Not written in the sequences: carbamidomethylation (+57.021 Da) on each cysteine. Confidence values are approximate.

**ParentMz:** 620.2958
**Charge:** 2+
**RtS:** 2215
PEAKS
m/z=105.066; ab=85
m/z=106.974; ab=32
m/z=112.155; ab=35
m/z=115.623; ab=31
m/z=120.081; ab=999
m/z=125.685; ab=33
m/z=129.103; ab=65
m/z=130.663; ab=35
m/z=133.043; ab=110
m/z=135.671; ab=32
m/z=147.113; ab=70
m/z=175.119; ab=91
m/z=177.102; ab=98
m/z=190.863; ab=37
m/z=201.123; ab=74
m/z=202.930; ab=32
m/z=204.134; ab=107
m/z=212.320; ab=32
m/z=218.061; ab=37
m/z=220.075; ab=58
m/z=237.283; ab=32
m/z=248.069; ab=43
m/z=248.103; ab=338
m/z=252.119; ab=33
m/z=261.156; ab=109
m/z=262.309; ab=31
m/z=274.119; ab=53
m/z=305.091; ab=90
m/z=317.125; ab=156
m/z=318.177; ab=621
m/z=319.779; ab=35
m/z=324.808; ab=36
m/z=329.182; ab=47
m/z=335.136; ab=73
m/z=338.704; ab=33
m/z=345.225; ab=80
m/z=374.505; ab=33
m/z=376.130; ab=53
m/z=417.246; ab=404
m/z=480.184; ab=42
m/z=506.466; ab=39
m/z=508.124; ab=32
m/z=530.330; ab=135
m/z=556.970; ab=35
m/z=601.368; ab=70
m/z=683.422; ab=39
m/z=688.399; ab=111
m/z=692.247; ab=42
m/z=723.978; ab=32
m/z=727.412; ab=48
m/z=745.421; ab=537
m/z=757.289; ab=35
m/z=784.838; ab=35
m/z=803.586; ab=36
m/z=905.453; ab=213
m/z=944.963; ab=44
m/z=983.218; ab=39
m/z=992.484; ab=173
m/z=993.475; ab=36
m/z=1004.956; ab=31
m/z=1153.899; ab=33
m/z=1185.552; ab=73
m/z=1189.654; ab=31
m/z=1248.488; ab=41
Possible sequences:
1) [Carbamyl]-GFSCGSAIVGGGK | very high, 99%
Modifications: carbamylation on the N-terminus
Monoisotopic mass: 1238.5714 Da
Precursor mass error: +4.6 ppm
Cleavages seen: 11 of 12
From protein: Keratin, type II cytoskeletal 4 (KRT4, P19013)
Residues: 14-26
Organism: Homo sapiens
Measured neutral mass: 1238.577 Da
Explained peaks:
| m/z | ion |
|---|---|
| 120.081 | Imm-F |
| 318.177 | y4 |
| 745.421 | y9 |
| 417.246 | y5 |
| 248.103 | b2 |
| 905.453 | y10 |
| 992.484 | y11 |
| 317.125 | b3-H2O |
| 530.330 | y6 |
| 688.399 | y8 |
| 133.043 | Imm-C(cam) |
| 261.156 | y3 |
| 204.134 | y2 |
| 305.091 | internal-SCG |
| 335.136 | b3 |
| 147.113 | y1 |
| 601.368 | y7 |
| 129.103 | y1-H2O |
| 220.075 | internal-SC-CO |
| 376.130 | internal-CGSA |
| 727.412 | y9-H2O |
| 329.182 | internal-GSAI |
| 248.069 | internal-SC |
| 692.247 | b7-H2O |
| 218.061 | internal-CG |

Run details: Material from Homo sapiens was analysed. Recorded for this sample: clinical group: histologically normal; time: adult; material: esophagus; extract: basic reversed-phase peptide fractionation; method: basic reversed-phase fractionation, LTQ Orbitrap Velos; fraction: 06. Proteolysis: trypsin. Fragmentation by HCD.